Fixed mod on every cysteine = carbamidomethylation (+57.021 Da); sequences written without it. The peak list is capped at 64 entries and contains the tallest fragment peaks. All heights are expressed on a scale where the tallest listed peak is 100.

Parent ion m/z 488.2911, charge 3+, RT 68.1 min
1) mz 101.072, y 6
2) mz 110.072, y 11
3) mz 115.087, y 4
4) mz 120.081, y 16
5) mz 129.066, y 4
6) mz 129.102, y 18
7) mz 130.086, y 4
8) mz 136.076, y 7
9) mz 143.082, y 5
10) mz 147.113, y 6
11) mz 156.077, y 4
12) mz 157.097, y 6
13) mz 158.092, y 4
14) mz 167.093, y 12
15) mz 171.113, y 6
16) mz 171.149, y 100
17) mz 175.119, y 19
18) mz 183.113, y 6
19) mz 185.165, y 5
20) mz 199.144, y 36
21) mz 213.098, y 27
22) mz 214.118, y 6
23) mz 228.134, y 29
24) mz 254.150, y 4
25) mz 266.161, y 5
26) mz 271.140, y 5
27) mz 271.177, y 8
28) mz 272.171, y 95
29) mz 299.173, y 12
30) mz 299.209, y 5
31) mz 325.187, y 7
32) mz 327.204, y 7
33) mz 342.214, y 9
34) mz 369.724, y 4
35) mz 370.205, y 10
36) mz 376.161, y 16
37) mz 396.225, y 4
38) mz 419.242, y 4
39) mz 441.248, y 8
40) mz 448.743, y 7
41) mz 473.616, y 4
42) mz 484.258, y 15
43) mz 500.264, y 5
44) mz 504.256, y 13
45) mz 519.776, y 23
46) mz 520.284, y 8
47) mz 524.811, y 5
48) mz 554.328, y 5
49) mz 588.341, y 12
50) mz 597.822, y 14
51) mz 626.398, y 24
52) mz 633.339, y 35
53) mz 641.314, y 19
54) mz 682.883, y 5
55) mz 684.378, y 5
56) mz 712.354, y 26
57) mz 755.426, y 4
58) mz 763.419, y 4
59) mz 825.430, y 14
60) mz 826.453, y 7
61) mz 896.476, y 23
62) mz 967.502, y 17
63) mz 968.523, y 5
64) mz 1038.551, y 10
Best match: none found

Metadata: The sample was obtained from Mus musculus. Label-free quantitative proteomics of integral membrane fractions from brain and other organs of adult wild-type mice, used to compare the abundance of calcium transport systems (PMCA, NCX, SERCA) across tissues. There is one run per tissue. Sample details: genotype: wild type; material: lung; extract: integral membrane fraction (carbonate-extracted); time: adult. Proteolysis: trypsin.